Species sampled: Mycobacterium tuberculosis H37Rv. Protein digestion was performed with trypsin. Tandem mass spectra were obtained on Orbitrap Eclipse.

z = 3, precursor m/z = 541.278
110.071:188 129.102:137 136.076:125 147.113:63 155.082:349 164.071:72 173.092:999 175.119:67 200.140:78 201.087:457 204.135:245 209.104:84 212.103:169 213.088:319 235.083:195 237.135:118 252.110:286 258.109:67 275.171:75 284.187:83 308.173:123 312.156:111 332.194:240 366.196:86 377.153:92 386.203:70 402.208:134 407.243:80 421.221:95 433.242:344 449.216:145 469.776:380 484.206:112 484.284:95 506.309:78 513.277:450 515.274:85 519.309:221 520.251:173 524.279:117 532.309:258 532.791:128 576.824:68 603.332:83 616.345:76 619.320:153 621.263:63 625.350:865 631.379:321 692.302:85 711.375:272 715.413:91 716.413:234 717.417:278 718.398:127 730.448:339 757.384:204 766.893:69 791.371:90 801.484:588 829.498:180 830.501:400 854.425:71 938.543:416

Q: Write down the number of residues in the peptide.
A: Its length is 17 residues.

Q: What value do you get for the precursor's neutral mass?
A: The value is 1620.812 Da, the product of (m/z − 1.00728) and 3.

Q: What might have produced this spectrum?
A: AEGDPDVHAVVVTGAGK
Assignment confidence: confident, 99%

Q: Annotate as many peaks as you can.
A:
- 110.071: H immonium
- 129.102: y(1)-H2O
- 147.113: y(1)
- 173.092: a(2)
- 201.087: b(2)
- 204.135: y(2)
- 209.104: int(HA)
- 213.088: int(DP)
- 237.135: int(VH)
- 258.109: b(3)
- 275.171: y(3)
- 308.173: int(VHA)
- 312.156: int(PDV)
- 332.194: y(4)
- 407.243: int(VHAV)
- 433.242: y(5)
- 449.216: int(PDVH)
- 469.776: y(10)++
- 519.309: y(11)++
- 520.251: int(PDVHA)
- 532.309: y(6)
- 576.824: y(12)++
- 616.345: y(13)-H2O++
- 619.320: int(PDVHAV)
- 625.350: y(13)++
- 631.379: y(7)
- 711.375: y(15)++
- 730.448: y(8)
- 766.893: y(16)-H2O++
- 801.484: y(9)
- 938.543: y(10)